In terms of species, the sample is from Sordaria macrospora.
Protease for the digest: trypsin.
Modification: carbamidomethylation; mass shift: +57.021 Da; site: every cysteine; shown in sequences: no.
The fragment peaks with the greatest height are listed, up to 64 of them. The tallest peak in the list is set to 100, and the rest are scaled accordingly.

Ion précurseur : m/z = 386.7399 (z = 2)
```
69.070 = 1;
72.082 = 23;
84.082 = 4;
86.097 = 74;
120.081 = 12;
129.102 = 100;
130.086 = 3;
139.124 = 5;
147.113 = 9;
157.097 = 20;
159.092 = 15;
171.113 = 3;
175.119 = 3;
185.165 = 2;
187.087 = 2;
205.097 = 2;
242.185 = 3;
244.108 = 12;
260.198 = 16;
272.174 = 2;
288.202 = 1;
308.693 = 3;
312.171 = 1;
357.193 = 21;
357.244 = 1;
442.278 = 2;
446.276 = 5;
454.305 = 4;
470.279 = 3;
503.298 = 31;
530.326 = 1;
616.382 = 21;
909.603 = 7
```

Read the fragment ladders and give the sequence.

With a charge of 2+, the precursor at m/z 386.7399 amounts to 771.465 Da as a neutral molecule.

Reading from the C-terminal end, the y series starts at water plus a proton (19.018):
y1 147.113: +128.095 = K
y2 260.198: +113.085 = L/I
y3 446.276: +186.078 = W
y4 503.298: +57.022 = G
y5 616.382: +113.084 = L/I
Mass difference, last y ion to MH+: 156.09 = a gap (could be R, or G + V, in either order)

So far the sequence reads [156.09]LGWLK, with masses in place of the unread parts. L stands for leucine or isoleucine, which have the same mass.

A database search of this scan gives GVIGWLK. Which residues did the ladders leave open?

GV accounts for the 156.09 gap (calc. 156.090).
Whole peptide: calculated 771.464 Da, measured 771.465.

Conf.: 99%
Annotated peaks:
m/z 147.113: y1
m/z 260.198: y2
m/z 446.276: y3
m/z 503.298: y4
m/z 616.382: y5
m/z 308.693: y5++
m/z 157.097: b2
m/z 130.086: y1-NH3
m/z 129.102: a2
m/z 242.185: a3
m/z 171.113: int(IG)
m/z 244.108: int(GW)
m/z 357.193: int(IGW)
m/z 470.279: int(IGWL)
m/z 72.082: imm. V
m/z 84.082: imm. K-NH3
m/z 86.097: imm. L/I
m/z 159.092: imm. W